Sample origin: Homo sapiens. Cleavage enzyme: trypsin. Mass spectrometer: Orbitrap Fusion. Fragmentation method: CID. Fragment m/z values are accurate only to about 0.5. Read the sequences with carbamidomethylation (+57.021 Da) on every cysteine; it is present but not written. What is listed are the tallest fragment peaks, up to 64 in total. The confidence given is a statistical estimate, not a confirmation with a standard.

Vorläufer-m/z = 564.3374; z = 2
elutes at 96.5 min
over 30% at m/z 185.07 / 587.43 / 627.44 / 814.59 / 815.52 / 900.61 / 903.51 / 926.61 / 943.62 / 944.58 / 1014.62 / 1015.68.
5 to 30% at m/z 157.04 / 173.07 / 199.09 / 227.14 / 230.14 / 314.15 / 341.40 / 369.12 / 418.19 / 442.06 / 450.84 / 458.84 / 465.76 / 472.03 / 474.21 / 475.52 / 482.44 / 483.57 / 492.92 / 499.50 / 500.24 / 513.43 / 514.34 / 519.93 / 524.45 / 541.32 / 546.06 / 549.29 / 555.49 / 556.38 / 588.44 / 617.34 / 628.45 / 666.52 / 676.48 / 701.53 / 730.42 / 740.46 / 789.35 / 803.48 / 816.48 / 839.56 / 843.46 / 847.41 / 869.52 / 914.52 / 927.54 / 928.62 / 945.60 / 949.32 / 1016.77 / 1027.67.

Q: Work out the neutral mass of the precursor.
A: 1126.660 Da. Working: subtract the proton mass 1.00728 from the m/z, then multiply by 2.

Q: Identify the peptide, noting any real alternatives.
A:
1. IAENLLDVIK	98%

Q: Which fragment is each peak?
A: 943.62 is y8 | 1014.62 is y9 | 587.43 is y5 | 185.07 is b2 | 814.59 is y7 | 474.21 is y4 | 555.49 is precursor-H2O^2 | 314.15 is b3 | 541.32 is b5

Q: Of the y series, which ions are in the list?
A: y4, y5, y7, y8 and y9.

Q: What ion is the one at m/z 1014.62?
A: The signal at m/z 1014.62 is annotated y9: the last 9 residues (AENLLDVIK), charge 1+.

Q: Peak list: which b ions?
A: b2, b3 and b5.

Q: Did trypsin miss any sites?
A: No site was missed.